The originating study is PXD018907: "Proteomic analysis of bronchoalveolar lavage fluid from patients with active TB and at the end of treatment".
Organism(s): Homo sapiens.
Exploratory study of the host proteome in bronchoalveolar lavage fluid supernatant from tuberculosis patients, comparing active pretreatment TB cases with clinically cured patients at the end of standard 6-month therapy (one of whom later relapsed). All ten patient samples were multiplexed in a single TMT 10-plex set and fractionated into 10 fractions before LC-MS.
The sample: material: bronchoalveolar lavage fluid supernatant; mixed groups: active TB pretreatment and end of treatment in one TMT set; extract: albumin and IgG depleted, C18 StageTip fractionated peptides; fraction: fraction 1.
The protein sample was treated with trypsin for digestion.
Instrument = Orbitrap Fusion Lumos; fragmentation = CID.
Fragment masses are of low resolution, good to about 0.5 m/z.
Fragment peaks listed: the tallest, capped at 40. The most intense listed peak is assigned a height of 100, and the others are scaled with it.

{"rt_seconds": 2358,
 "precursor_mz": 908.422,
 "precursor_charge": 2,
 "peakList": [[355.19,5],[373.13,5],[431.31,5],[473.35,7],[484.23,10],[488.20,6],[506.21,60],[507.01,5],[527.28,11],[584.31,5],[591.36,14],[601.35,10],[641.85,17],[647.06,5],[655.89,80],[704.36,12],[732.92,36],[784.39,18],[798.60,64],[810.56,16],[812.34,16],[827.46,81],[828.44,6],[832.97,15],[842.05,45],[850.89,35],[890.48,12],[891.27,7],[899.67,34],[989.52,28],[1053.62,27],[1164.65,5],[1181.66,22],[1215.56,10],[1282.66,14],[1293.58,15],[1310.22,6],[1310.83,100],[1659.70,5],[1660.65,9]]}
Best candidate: (+229.16)-SRQPEPEQEPGMSD (firm)
Modifications: a TMT 6/10/11-plex tag on the N-terminus
Bond coverage: 10 of 13
Protein: Pulmonary surfactant-associated protein B (SFTPB, P07988)
Residues: 145-158
Organism: Homo sapiens
Precursor neutral mass: 1814.829 Da
Residues whose order the peaks leave open: S1-R2, P4-E5, P6-E7
Peaks accounted for: 473.35 is b2, 488.20 is y5-H2O, 506.21 is y5, 527.28 is b7²⁺, 584.31 is b3-NH3, 591.36 is b8²⁺, 601.35 is b3, 647.06 is b9-H2O²⁺, 655.89 is b9²⁺, 704.36 is b10²⁺, 732.92 is b11²⁺, 798.60 is b12²⁺, 810.56 is b5-NH3, 827.46 is b5, 828.44 is b5 iso1, 832.97 is b13-H2O²⁺, 842.05 is b13²⁺, 899.67 is prec-H2O²⁺, 989.52 is y9, 1053.62 is b7, 1164.65 is b8-NH3, 1181.66 is b8, 1215.56 is y11, 1282.66 is a9, 1293.58 is b9-NH3, 1310.83 is b9